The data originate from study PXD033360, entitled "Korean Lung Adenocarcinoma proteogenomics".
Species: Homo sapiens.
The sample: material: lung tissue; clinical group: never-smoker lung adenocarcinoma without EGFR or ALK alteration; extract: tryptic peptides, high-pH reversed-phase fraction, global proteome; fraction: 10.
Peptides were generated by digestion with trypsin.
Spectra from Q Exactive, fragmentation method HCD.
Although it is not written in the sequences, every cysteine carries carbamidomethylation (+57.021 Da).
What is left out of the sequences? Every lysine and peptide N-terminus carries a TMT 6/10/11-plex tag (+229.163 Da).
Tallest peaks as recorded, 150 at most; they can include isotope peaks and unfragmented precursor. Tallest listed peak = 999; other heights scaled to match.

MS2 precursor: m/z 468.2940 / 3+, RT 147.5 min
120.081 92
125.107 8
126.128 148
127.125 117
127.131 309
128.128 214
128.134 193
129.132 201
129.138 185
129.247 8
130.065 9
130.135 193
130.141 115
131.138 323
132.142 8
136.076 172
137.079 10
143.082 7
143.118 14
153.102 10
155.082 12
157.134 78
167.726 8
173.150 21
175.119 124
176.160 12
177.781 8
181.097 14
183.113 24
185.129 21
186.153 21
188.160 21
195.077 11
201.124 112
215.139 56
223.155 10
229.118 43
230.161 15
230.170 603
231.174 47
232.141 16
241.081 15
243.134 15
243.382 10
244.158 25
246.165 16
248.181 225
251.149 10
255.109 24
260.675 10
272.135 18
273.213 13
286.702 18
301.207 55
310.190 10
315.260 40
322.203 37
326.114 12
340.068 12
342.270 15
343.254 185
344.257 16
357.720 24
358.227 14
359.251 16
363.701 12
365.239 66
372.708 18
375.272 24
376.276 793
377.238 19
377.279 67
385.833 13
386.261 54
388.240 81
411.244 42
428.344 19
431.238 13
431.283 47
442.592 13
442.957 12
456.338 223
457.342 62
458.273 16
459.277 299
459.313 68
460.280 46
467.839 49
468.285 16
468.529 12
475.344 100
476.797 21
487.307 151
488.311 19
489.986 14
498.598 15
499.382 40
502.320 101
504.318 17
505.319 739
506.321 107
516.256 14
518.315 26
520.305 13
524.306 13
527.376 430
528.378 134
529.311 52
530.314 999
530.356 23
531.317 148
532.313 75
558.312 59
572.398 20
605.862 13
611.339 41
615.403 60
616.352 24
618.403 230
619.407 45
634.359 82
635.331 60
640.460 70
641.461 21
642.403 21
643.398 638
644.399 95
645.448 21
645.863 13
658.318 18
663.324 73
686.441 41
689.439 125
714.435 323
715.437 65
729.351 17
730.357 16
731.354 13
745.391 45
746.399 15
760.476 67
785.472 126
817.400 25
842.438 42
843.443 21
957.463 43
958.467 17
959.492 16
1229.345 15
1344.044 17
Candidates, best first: {"ASAALAALEK": "99%"}
Mods: only the fixed ones
Chemical formula: C57[13C]8H113N13[15N]2O18
Precursor mass error: +0.3 ppm
Bond coverage: 9 of 9
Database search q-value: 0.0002
Organism: Homo sapiens
Fragment assignments:
* 376.28 = y1 +K
* 505.32 = y2 +E
* 618.40 = y3 +L
* 689.44 = y4 +A
* 760.48 = y5 +A
* 301.21 = b1 +A
* 388.24 = b2 +S
* 459.28 = b3 +A
* 530.31 = b4 +A
* 643.40 = b5 +L
* 714.44 = b6 +A
* 785.47 = b7 +A
* 359.25 = y1-NH3
* 487.31 = y2-H2O
* 244.16 = y2-H2O²⁺
* 273.21 = a1
* 431.28 = a3
* 502.32 = a4
* 615.40 = a5
* 686.44 = a6
* 143.08 = internal-AA
* 157.13 = internal-AL-CO
* 185.13 = internal-AL
* 215.14 = internal-LE-CO
* 243.13 = internal-LE
* 230.17 = whole tag
* 126.13 = reporter ion
* 127.13 = reporter ion
* 127.13 = reporter ion
* 128.13 = reporter ion
* 128.13 = reporter ion
* 129.13 = reporter ion
* 129.14 = reporter ion
* 130.14 = reporter ion
* 130.14 = reporter ion
* 131.14 = reporter ion
* 132.14 = reporter ion iso1
* 231.17 = whole tag iso1
* 377.28 = y1 iso1
* 460.28 = b3 iso1
* 488.31 = y2-H2O iso1
* 506.32 = y2 iso1
* 531.32 = b4 iso1
* 619.41 = y3 iso1
* 644.40 = b5 iso1
* 715.44 = b6 iso1